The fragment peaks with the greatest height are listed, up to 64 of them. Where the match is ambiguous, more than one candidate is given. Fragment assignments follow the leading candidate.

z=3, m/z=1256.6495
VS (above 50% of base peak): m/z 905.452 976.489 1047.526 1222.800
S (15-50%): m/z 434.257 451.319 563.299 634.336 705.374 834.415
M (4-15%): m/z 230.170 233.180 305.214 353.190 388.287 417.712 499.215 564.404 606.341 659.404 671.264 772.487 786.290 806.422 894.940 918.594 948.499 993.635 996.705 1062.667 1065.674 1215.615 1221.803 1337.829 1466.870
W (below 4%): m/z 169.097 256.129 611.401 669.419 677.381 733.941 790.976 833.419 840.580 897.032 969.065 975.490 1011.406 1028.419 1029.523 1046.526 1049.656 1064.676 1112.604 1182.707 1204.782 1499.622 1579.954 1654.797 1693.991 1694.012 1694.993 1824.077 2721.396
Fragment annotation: 451.319 [y1 +K(tmtpro)], 564.404 [y2 +L], 996.705 [y3 +K(tmtpro)], 1222.800 [y5 +PE], 1337.829 [y6 +D], 669.419 [y6(2+)], 1466.870 [y7 +E], 733.941 [y7(2+)], 1579.954 [y8 +L], 1693.991 [y9 +N], 2721.396 [y19], 434.257 [b1 +(tmtpro)-E], 563.299 [b2 +E], 634.336 [b3 +A], 705.374 [b4 +A], 834.415 [b5 +E], 905.452 [b6 +A], 976.489 [b7 +A], 1047.526 [b8 +A], 1215.615 [b10 +PA], 1204.782 [y5-18], 1029.523 [b8-18], 606.341 [a3], 677.381 [a4], 806.422 [a5], 948.499 [a7], 169.097 [internal-AP], 256.129 [internal-PAS], 499.215 [internal-PASQN(deam)], 659.404 [internal-PEK(tmtpro)], 772.487 [internal-PEK(tmtpro)L], 305.214 [intact tag], 1694.993 [y9 iso1]
Assignment: (tmtpro)-EEAAEAAAPASQN(deam)GDDLENLEDPEK(tmtpro)LK(tmtpro)
Posterior probability: 0.45
Other contenders: (tmtpro)-EEAAEAAAPASQNGDDLEN(deam)LEDPEK(tmtpro)LK(tmtpro) (confidence 0.45)
Organism: Mus musculus | Neutral mass: 3766.927 Da

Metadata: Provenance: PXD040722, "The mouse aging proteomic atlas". Organism: Mus musculus. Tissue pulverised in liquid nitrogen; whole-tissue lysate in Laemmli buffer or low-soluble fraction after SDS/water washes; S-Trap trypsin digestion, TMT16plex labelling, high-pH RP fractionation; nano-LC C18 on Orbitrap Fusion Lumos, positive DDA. Recorded for this sample: strain: C57BL/6J; genotype: wild type; mixed in run: ages 6, 15, 24 and 30 months. Proteins were subjected to digestion with trypsin. The mass spectrometer was Orbitrap Fusion Lumos.